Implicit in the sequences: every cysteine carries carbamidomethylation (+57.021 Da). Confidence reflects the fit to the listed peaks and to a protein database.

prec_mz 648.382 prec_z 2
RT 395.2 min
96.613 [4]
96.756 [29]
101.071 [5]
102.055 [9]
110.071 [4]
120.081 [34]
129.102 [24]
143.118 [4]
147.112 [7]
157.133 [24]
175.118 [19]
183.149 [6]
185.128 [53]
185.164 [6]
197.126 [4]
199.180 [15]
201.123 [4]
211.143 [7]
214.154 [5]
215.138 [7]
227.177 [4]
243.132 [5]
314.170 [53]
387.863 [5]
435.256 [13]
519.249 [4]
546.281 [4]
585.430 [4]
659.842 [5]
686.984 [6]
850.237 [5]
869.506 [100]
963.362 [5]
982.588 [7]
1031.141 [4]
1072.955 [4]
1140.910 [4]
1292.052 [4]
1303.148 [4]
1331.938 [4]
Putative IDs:
#1 IAELPLLEELR | confident
Modified residues: none
Chemical formula: C59H102N14O18
Matched intensity: 63%
Bond coverage: 5 of 10
Observed mass: 1294.749 Da
Stretches of unproven order: I1-A2, P5-L7, E8-L10
Fragment assignments:
96.613 [4] = n/a
96.756 [29] = n/a
101.071 [5] = n/a
102.055 [9] = imm(E)
110.071 [4] = n/a
120.081 [34] = n/a
129.102 [24] = n/a
143.118 [4] = n/a
147.112 [7] = n/a
157.133 [24] = a2
175.118 [19] = y1
183.149 [6] = internal-LP-CO
185.128 [53] = b2
185.164 [6] = n/a
197.126 [4] = n/a
199.180 [15] = internal-LL-CO
201.123 [4] = n/a
211.143 [7] = internal-LP
214.154 [5] = n/a
215.138 [7] = internal-EL-CO
227.177 [4] = internal-LL
243.132 [5] = internal-EL
314.170 [53] = b3
387.863 [5] = n/a
435.256 [13] = y7^2
519.249 [4] = n/a
546.281 [4] = y4
585.430 [4] = n/a
659.842 [5] = n/a
686.984 [6] = n/a
850.237 [5] = n/a
869.506 [100] = y7
963.362 [5] = n/a
982.588 [7] = y8
1031.141 [4] = n/a
1072.955 [4] = n/a
1140.910 [4] = n/a
1292.052 [4] = n/a
1303.148 [4] = n/a
1331.938 [4] = n/a

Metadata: The specimen is from Trichoplax sp. H2. The sample: material: whole animals. The digesting enzyme was trypsin. MS/MS on Q Exactive, fragmentation by HCD.